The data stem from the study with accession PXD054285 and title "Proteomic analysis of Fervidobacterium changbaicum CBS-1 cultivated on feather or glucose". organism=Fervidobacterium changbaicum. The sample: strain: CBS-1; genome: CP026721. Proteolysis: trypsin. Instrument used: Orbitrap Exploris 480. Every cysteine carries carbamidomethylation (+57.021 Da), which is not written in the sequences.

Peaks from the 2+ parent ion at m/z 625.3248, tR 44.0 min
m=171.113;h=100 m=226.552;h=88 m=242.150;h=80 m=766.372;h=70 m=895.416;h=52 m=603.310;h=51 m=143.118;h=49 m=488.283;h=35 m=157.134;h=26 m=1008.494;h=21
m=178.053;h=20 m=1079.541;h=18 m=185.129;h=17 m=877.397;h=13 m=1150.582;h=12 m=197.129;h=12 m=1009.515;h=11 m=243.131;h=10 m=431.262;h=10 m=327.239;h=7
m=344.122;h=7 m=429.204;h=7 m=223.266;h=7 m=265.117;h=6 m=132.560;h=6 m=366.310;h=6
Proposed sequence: VAALEYN[Deamidated]GGNIK (confidence 99%)
Mods: deamidation on N7 | Theoretical neutral mass: 1248.6350 Da | Precursor mass error: +0.0 ppm | Bond coverage: 8 of 11 | Protein: Peptidase S8 (CBS1_04240, A0ABX5QRB4) | Position in protein: 339-350 | Observed mass: 1248.635 Da
Peaks accounted for: {"431.26": "y4", "488.28": "y5", "603.31": "y6", "766.37": "y7", "895.42": "y8", "1008.49": "y9", "1079.54": "y10", "1150.58": "y11", "171.11": "b2", "242.15": "b3", "877.40": "y8-H2O", "143.12": "a2", "157.13": "int. AL-CO", "185.13": "int. AL", "344.12": "int. N[Deamidated]GGN"}